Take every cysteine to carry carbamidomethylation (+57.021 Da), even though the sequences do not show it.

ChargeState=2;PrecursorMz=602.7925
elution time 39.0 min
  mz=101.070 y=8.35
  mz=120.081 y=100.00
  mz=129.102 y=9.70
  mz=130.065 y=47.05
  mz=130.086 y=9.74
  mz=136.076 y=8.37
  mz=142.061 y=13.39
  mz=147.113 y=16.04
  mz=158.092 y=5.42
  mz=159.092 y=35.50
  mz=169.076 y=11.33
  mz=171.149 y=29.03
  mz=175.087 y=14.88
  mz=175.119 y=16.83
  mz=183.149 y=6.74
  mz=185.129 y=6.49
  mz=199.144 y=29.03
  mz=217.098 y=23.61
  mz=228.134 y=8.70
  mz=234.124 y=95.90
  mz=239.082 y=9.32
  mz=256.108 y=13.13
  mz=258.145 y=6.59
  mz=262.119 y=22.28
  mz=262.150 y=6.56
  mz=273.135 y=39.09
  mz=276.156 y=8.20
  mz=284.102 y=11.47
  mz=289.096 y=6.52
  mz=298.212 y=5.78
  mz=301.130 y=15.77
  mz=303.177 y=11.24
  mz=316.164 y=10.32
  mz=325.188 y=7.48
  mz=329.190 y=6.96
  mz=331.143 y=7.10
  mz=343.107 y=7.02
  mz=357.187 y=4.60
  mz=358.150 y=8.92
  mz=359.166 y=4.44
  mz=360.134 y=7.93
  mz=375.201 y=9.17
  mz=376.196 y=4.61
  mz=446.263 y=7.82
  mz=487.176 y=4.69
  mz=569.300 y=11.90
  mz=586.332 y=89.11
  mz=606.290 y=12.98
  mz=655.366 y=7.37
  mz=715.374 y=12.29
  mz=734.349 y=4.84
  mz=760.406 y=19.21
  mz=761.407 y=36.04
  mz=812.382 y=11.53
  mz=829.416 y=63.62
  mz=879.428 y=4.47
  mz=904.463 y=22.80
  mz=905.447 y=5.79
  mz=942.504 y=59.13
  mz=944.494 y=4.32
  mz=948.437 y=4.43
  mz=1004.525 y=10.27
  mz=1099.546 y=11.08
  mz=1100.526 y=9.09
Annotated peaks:
ion	m/z
y1	147.11
y2	276.16
y4	446.26
y5	606.29
y6	734.35
y8	904.46
b2	301.13
b3	358.15
y1-H2O	129.10
y1-NH3	130.09
y2-H2O	258.15
y6-NH3++	359.17
y7-H2O	829.42
b2-NH3	284.10
a2	273.14
CAV internal	331.14
QCA internal	360.13
imm Q	101.07
imm W	159.09
First choice: NWGIQCAVEK
ID confidence: very strong, 99%
Mass error: -0.2 ppm; Matched intensity: 26%; From protein: Modulator of DNA gyrase (TPE_2007, S6A4J1); Measured neutral mass: 1203.570 Da; Order taken from the database: N1-W2, A7-V8
Looks chimeric with: NFLNEPINSR [z=2] - y1 175.12, b2 262.12, y2 262.15, b3 375.20, y3 376.20, y5 586.33, y6 715.37, y8 942.50

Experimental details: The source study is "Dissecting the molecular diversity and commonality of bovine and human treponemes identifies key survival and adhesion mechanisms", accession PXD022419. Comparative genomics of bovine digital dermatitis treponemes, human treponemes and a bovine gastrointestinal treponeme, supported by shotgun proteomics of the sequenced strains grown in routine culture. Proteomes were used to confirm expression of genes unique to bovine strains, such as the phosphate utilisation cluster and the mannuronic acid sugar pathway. Recorded for this sample: organism: Treponema pedis; material: cell pellet. Digestion enzyme: trypsin. Analysis was carried out on Q Exactive.